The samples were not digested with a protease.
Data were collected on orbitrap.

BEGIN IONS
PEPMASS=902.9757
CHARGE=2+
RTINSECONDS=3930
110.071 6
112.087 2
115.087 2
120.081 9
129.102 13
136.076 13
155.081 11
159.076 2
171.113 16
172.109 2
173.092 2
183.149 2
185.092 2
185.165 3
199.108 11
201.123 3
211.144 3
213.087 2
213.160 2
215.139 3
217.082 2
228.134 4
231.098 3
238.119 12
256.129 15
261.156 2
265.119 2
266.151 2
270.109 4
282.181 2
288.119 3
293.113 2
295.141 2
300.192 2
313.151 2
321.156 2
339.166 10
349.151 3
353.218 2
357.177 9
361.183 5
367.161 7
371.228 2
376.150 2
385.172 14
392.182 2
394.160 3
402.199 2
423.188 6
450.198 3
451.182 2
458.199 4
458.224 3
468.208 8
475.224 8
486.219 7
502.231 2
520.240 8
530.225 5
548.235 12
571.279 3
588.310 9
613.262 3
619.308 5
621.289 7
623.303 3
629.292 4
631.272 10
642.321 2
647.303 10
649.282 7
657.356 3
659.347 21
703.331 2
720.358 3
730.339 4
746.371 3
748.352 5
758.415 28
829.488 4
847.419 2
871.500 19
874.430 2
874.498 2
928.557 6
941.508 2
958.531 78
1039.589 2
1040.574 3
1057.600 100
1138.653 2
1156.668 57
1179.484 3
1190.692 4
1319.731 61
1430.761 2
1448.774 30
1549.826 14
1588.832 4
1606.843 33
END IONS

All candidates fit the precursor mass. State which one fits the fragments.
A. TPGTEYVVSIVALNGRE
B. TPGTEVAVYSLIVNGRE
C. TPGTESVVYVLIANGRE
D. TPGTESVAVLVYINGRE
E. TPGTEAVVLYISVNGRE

A fits best.

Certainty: 99%
Annotation: y10 at 1057.60, y9 at 958.53, y12 at 1319.73, y11 at 1156.67, y15 at 1606.84, y13 at 1448.77, y7 at 758.42, y6 at 659.35, y8 at 871.50, a2 at 171.11, b3 at 256.13, PGTE internal at 385.17, y14 at 1549.83, imm. Y at 136.08, b3-H2O at 238.12, PGTEY internal at 548.24, PG internal at 155.08, b2 at 199.11, PGTEYV internal at 647.30, b6-H2O at 631.27, b4-H2O at 339.17, b4 at 357.18, y5 at 588.31, y4 at 475.22, b5-H2O at 468.21, b5 at 486.22, b6 at 649.28, a6 at 621.29, b7 at 748.35, y3 at 361.18, b7-H2O at 730.34, y4-NH3 at 458.20, a3 at 228.13, GTE-H2O internal at 270.11, y15-H2O at 1588.83, SI internal at 201.12, TEY internal at 394.16, TE internal at 231.10, a7 at 720.36, a5 at 458.22, GTE internal at 288.12, y10-NH3 at 1040.57, IV-CO internal at 185.17, y5-NH3 at 571.28, EY-CO internal at 265.12, SIVA internal at 371.23, VSI-H2O internal at 282.18, imm. R-NH3 at 112.09, y13-H2O at 1430.76, y10-H2O at 1039.59, EY internal at 293.11, y11-H2O at 1138.65, y6-NH3 at 642.32, GT internal at 159.08, y9-NH3 at 941.51, TEY-H2O internal at 376.15, GTEY internal at 451.18, TE-H2O internal at 213.09, VSI internal at 300.19, IV internal at 213.16, b8 at 847.42, EYV internal at 392.18